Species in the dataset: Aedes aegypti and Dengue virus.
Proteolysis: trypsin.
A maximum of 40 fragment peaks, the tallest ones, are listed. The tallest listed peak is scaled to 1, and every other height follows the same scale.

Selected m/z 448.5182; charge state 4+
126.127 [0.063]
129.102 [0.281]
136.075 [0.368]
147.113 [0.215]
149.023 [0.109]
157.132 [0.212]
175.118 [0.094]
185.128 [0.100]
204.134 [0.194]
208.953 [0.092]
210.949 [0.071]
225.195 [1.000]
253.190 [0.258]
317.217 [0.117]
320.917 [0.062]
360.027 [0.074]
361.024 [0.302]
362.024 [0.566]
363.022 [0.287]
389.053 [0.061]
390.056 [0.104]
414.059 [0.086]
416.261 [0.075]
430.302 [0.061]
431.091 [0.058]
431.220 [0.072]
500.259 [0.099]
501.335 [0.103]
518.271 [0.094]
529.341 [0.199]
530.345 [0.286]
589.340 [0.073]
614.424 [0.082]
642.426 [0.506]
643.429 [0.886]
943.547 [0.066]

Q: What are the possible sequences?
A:
#1 RPYTVAIAAYALALLGK: 99%

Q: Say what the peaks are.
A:
m/z 136.08: Y immonium
m/z 129.10: y1-H2O
m/z 147.11: y1
m/z 204.13: y2
m/z 317.22: y3
m/z 501.34: y5
m/z 500.26: b4-H2O
m/z 518.27: b4
m/z 614.42: y6
m/z 943.55: b9
m/z 430.30: y4

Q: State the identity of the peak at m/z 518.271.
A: The identity of the m/z 518.271 peak is b4: the first 4 residues (RPYT), charge 1+.

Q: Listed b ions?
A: b4 and b9.

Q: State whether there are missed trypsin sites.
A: No site was missed.